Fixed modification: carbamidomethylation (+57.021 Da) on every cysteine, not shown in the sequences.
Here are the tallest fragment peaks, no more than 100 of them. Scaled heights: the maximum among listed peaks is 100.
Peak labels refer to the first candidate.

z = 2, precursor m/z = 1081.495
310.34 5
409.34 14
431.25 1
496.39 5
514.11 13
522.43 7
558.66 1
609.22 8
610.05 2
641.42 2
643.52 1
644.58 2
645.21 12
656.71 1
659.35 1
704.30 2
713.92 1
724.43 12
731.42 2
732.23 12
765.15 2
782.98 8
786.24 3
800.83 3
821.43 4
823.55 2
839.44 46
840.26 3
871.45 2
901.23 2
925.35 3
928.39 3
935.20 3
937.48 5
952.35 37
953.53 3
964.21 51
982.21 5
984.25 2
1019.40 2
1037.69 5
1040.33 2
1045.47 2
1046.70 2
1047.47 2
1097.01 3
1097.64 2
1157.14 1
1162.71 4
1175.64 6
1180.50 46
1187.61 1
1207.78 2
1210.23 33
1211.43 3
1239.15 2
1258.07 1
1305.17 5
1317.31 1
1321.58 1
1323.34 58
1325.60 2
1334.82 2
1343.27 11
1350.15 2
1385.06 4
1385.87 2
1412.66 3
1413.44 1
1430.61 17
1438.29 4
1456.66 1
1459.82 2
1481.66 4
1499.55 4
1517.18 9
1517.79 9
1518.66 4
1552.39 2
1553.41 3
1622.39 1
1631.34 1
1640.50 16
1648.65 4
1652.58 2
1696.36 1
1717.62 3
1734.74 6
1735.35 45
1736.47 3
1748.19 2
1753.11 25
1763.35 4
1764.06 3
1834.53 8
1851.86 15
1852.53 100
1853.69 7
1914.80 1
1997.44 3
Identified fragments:
409.34  y3
514.11  b4
522.43  y4
609.22  y5
610.05  y5 isotope
645.21  b5
724.43  y6
732.23  b6
821.43  y7-H2O
839.44  y7
840.26  y7 isotope
952.35  y8
953.53  y8 isotope
964.21  b8-H2O
982.21  b8
1180.50  y10
1210.23  b10
1211.43  b10 isotope
1323.34  b11
1343.27  y11
1412.66  y12-H2O
1430.61  y12
1499.55  y13-H2O
1517.79  y13
1518.66  y13 isotope
1553.41  b13
1640.50  b14
1648.65  y14
1852.53  b16
1853.69  b16 isotope
Putative peptide: [Formyl]-ELQDMSSYDLLDDSIVYK
Estimated confidence: 90%
Mods: formylation on the N-terminus
Molecular formula: C94H144N20O36S
Theoretical neutral mass: 2160.9773 Da
Bonds covered: 12 of 17
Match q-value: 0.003
Precursor neutral mass: 2160.975 Da
Order taken from the database: E1-D4, D9-L10, Y17-K18

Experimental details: The sample was obtained from Bacillus subtilis subsp. subtilis str. 168. Enzyme used for proteolysis: trypsin. MS instrument: Q Exactive Plus. The fragment scans are low resolution (about ±0.5 m/z).